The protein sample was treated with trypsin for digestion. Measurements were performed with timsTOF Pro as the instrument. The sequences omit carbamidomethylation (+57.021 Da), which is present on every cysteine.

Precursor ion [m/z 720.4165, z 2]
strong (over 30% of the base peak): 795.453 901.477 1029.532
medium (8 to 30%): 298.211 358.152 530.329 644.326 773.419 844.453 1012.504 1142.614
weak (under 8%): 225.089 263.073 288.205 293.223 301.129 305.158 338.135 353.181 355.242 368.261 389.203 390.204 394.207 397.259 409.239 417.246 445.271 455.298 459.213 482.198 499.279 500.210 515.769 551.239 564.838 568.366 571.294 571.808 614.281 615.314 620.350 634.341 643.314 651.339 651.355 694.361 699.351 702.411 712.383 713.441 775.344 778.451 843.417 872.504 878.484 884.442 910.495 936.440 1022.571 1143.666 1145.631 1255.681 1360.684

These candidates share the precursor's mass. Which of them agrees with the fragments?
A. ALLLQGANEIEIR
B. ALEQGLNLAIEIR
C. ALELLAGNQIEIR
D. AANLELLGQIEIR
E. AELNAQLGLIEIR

It's A: ALLLQGANEIEIR.

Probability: 99%
Peaks accounted for: 288.205: y2, 298.211: b3, 417.246: y3, 530.329: y4, 571.808: y10^2+, 773.419: y6, 844.453: y7, 884.442: y8-17, 901.477: y8, 910.495: b9, 1012.504: y9-17, 1029.532: y9, 1142.614: y10, 1255.681: y11